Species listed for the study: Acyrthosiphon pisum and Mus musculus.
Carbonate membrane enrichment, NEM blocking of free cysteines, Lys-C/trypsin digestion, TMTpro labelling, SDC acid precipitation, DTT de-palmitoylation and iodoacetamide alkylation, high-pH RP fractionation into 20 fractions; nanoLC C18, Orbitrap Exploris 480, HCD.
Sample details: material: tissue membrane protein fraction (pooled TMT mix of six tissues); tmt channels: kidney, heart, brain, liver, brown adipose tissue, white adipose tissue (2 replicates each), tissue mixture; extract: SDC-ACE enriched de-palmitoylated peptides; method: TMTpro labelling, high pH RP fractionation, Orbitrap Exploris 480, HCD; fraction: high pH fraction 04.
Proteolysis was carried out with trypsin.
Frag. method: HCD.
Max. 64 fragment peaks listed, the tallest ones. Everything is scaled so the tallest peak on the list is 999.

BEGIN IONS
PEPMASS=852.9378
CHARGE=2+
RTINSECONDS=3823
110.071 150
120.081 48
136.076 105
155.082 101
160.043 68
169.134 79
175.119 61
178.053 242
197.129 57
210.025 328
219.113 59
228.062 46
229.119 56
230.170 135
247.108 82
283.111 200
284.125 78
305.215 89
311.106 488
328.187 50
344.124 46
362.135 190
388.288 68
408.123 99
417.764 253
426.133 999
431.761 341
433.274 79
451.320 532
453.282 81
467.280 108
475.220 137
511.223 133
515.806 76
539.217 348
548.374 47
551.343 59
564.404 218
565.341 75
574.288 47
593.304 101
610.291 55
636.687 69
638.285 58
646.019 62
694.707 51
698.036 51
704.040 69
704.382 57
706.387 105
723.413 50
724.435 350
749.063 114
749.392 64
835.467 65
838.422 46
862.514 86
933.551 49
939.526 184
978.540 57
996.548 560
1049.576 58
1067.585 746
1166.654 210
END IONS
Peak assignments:
- 426.133: b3
- 1067.585: y7
- 996.548: y6
- 451.320: y1
- 311.106: b2
- 724.435: y3
- 539.217: b4
- 564.404: y2
- 1166.654: y8
- 283.111: a2
- 362.135: b3-CH4SO
- 939.526: y5
- 475.220: b4-CH4SO
- 511.223: a4
- 136.076: immonium Y
- 408.123: b3-H2O
- 305.215: whole tag
- 247.108: b2-CH4SO
- 835.467: y4-NH3
- 638.285: b5
- 1049.576: y7-H2O
- 978.540: y6-H2O
- 229.119: int. DL
- 610.291: a5
- 328.187: int. DLV
- 574.288: b5-CH4SO
Candidate peptides:
1. M[+15.9949]YDLVAGSQC[+57.0215]LK[+304.2071], confident, 99%
Elemental formula: C67[13C]7H122N16[15N]2O23S2
Matched intensity: 63%
Cleavages seen: 9 of 11
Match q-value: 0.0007